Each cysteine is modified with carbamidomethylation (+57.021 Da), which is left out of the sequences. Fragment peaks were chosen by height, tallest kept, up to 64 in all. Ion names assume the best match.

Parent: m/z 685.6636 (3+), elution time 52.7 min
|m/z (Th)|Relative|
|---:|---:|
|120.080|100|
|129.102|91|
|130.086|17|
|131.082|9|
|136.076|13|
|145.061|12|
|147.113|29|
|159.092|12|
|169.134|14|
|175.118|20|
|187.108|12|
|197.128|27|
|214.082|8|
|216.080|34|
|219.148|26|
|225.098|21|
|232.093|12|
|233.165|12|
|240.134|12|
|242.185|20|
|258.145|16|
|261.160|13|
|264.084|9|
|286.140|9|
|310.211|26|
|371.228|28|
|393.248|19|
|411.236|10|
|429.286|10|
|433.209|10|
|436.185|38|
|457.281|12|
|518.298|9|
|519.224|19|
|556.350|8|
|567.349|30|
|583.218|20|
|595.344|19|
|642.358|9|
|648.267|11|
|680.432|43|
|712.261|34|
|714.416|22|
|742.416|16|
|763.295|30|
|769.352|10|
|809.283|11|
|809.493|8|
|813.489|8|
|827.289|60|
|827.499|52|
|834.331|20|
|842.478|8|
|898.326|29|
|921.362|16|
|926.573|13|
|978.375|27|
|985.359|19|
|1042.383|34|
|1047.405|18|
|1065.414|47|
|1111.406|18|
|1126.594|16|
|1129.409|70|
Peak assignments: 120.08: imm(F); 129.10: y1-H2O; 130.09: y1-NH3; 145.06: internal-SG; 147.11: y1; 169.13: internal-PV-CO; 187.11: internal-VS; 197.13: internal-PV; 214.08: internal-SGS-H2O; 232.09: internal-SGS; 233.17: internal-LF-CO; 242.19: b2; 258.15: y2-H2O; 261.16: internal-LF; 310.21: internal-PVL; 371.23: b3; 436.19: y3; 457.28: internal-PVLF; 519.22: y4-CH4SO; 556.35: internal-PVLFV; 567.35: b5; 583.22: y4; 648.27: y5-CH4SO; 680.43: b6; 712.26: y5; 763.30: y6-CH4SO; 809.28: y6-H2O; 809.49: b7-H2O; 827.29: y6; 827.50: b7; 834.33: y7-CH4SO; 898.33: y7; 921.36: y8-CH4SO; 926.57: b8; 978.38: y9-CH4SO; 985.36: y8; 1042.38: y9; 1065.41: y10-CH4SO; 1111.41: y10-H2O; 1129.41: y10
Call: LKEPVLFVSGSADEM[Oxidation]CEK, 99%
Elemental formula: C88H143N21O31S2
Theoretical neutral mass: 2053.9700 Da
Precursor error: -0.5 ppm
Share of listed intensity explained: 76%
Protein: Testis-expressed protein 30 (TEX30, Q5JUR7)
Neutral mass: 2053.969 Da
Residues the ladder does not order: L1-K2, P4-V5, C16-E17

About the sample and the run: The sample comes from Homo sapiens. Conditions of this sample: clinical group: histologically normal; time: adult; material: ovary; extract: SDS-PAGE gel protein fractionation; method: gel fractionation, LTQ Orbitrap Elite; fraction: 21. Peptides were generated by digestion with trypsin. The fragments were produced by HCD.